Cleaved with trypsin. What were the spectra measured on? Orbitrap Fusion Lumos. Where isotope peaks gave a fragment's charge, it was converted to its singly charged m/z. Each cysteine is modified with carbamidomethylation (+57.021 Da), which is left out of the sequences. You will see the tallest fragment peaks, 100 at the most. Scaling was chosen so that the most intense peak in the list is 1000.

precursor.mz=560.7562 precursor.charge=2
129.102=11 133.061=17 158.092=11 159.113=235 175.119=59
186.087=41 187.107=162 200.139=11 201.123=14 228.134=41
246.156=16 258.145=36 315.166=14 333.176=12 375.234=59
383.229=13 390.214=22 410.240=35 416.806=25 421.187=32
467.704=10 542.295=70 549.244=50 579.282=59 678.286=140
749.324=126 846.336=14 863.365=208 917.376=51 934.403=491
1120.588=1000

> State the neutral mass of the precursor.
Evaluating 2 × (m/z − 1.00728) gives 1119.498 Da.

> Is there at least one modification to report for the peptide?
No modifications to list.

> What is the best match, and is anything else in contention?
SVANAEQMDR 99%

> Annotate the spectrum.
158.092 [y1-NH3]; 159.113 [a2]; 175.119 [y1]; 186.087 [AN internal]; 187.107 [b2]; 258.145 [b3]; 421.187 [y3]; 467.704 [y8 2+]; 549.244 [y4]; 678.286 [y5]; 749.324 [y6]; 846.336 [y7-NH3]; 863.365 [y7]; 917.376 [y8-NH3]; 934.403 [y8]